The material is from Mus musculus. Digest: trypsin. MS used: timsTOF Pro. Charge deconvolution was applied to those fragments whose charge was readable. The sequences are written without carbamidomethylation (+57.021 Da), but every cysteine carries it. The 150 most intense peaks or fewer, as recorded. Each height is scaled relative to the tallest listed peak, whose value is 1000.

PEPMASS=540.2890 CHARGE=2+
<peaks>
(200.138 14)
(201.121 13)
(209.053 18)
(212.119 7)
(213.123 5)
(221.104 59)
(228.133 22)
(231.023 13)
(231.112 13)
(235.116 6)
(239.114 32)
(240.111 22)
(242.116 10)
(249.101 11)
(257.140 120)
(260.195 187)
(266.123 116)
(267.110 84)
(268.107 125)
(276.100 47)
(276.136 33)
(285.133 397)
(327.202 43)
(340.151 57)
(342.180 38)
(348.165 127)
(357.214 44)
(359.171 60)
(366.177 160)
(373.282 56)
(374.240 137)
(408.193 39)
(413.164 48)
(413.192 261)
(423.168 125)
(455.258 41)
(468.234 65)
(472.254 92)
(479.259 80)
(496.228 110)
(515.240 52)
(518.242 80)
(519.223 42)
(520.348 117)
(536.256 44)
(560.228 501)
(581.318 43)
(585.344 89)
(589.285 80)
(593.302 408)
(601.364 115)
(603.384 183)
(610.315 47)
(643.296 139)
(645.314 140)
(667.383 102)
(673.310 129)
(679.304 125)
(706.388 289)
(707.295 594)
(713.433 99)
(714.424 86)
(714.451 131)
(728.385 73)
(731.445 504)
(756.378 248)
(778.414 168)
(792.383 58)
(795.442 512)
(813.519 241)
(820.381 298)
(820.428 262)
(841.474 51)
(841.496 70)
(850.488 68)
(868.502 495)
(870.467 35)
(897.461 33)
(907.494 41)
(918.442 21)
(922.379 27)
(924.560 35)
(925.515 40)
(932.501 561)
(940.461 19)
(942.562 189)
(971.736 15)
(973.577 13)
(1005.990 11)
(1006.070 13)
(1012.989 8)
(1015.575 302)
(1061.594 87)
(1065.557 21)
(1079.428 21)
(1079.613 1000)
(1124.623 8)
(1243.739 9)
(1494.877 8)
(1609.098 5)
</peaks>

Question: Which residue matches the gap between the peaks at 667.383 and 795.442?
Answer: Observed difference: 128.059. Matching residue: glutamine (Q). Residue mass: 128.059.

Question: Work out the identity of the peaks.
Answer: 257.140 (a2+); 260.195 (y2+); 285.133 (b2+); 373.282 (y3+); 374.240 (FLL internal); 408.193 (M(ox)FL internal); 413.192 (b3+); 423.168 (QM(ox)F internal); 496.228 (b4-CH4SO+); 520.348 (y4+); 536.256 (QM(ox)FL internal); 560.228 (b4+); 603.384 (y5-CH4SO+); 643.296 (b5-CH4SO+); 667.383 (y5+); 679.304 (a5+); 707.295 (b5+); 731.445 (y6-CH4SO+); 756.378 (b6-CH4SO+); 778.414 (y6-NH3+); 792.383 (a6+); 795.442 (y6+); 820.381 (b6+); 868.502 (y7-CH4SO+); 932.501 (y7+)

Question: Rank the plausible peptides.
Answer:
1) FHQM(ox)FLLK - 0.99

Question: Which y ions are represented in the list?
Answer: y2, y3, y4, y5, y6 and y7.

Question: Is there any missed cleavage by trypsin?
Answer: Missed cleavages: none.

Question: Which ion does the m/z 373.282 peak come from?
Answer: m/z 373.282 is due to y3+, that is, the last 3 residues (LLK), charge 1+.